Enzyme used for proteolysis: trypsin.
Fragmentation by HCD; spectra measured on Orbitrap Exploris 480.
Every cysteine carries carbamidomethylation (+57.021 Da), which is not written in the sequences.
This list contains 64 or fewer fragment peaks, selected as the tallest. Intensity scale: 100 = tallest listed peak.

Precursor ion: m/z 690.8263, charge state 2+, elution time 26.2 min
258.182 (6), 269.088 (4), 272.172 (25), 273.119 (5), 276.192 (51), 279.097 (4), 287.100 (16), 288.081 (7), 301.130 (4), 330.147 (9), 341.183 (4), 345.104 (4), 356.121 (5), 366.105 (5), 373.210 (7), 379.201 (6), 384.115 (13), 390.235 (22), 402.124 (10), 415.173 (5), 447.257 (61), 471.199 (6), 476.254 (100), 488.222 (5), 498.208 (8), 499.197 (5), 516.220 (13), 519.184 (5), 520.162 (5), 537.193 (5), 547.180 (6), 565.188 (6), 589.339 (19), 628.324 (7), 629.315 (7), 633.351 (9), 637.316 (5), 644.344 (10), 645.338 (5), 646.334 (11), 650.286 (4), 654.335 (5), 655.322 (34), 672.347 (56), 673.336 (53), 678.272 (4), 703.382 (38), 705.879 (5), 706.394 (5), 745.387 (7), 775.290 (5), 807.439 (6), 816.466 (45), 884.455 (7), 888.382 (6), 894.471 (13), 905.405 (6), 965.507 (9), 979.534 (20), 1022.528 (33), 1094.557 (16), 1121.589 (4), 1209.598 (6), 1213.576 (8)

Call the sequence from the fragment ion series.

From precursor m/z 690.8263 and charge 2+, the neutral mass comes to 1379.638 Da.

y-ion ladder, read starting at the C-terminus, from H2O plus a proton (19.018):
y? 379.201: +360.183 = an unassigned stretch
y? 476.254: +97.053 = P
y? 589.339: +113.085 = L/I
y? 703.382: +114.043 = N
y? 816.466: +113.084 = L/I
y? 979.534: +163.068 = Y
y? 1094.557: +115.023 = D
y? 1209.598: +115.041 = D
Taking the last y ion from MH+ leaves 171.05 = a gap, perhaps G + N

b ladder as read from the N-terminus, with a proton (1.007) as the base:
b? 287.100: +286.093 = an unassigned stretch
b? 402.124: +115.024 = D
b? 565.188: +163.064 = Y
b? 678.272: +113.084 = L/I
b? 905.405: +227.133 = a gap, perhaps A + R, or L/I + N, or Q + V

Partial sequence: <171.05>DDYLNLP<360.183>. Mass does not tell L from I, so L stands for either.

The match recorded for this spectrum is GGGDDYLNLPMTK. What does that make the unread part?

- GGG: calculated 171.064, observed 171.05
- MTK: calculated 360.183, observed 360.183
The whole peptide comes to 1379.639 Da, against 1379.638 measured.

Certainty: 99%
Ion assignments:
379.20 → y3
476.25 → y4
589.34 → y5
703.38 → y6
816.47 → y7
979.53 → y8
1094.56 → y9
1209.60 → y10
287.10 → b4
402.12 → b5
565.19 → b6
678.27 → b7
905.41 → b9
269.09 → b4-H2O
384.12 → b5-H2O
547.18 → b6-H2O
775.29 → b8-NH3
888.38 → b9-NH3
537.19 → a6
288.08 → internal-GDD
330.15 → internal-PMT
345.10 → internal-GGDD